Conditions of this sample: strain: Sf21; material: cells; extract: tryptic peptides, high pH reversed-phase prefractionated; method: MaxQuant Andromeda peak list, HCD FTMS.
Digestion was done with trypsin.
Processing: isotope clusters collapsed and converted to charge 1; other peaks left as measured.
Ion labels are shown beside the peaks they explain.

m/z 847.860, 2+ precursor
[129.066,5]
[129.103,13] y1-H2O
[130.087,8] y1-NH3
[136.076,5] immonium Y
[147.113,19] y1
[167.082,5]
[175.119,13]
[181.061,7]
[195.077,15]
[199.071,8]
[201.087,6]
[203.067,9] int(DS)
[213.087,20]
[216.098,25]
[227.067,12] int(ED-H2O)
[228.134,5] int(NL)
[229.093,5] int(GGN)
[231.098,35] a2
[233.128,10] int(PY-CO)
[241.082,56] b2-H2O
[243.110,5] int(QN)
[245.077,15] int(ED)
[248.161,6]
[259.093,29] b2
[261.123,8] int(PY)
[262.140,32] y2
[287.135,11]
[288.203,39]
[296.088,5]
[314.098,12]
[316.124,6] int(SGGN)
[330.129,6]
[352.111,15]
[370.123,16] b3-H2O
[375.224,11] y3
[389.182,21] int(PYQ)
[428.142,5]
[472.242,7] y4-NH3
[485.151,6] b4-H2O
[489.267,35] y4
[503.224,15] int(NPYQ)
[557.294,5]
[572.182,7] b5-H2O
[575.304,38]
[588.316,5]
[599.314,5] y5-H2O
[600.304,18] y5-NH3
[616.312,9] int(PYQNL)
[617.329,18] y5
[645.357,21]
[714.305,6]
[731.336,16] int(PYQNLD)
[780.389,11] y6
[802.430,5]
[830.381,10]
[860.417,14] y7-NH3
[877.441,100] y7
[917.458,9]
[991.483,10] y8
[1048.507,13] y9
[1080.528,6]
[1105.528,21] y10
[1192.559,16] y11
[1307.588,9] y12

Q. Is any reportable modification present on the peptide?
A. No, none.

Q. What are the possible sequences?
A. EEEDSGGNPYQNLDK
Chance of being right: 0.99
Next best: -